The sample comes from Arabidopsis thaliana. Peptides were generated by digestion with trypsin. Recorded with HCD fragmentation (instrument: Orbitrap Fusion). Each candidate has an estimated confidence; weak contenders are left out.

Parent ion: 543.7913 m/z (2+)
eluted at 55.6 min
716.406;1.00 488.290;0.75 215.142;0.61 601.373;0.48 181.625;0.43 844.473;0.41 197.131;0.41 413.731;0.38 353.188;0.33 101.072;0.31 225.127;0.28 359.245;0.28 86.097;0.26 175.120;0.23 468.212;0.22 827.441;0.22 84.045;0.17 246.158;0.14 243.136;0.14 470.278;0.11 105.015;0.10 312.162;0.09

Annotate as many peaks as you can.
[(175.12, "y1"), (246.16, "y2"), (359.25, "y3"), (488.29, "y4"), (601.37, "y5"), (716.41, "y6"), (844.47, "y7"), (243.14, "b2"), (470.28, "y4-18"), (827.44, "y7-17"), (413.73, "y7-18^2"), (225.13, "b2-18"), (353.19, "b3-18"), (468.21, "b4-18"), (215.14, "a2"), (84.05, "imm. E-18"), (86.10, "imm. L/I"), (101.07, "imm. Q")]

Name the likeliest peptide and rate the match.
ELQDIELAR, confident, 99%

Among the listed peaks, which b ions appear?
b2.

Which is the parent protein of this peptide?
Zeta-carotene desaturase, chloroplastic/chromoplastic (ZDS1, Q38893), residues 380 to 388; it is shared, with other genes numbering 1.

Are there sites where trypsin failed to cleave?
No, none.

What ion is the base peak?
The identity of the m/z 716.406 peak is y6: the last 6 residues (DIELAR), charge 1+.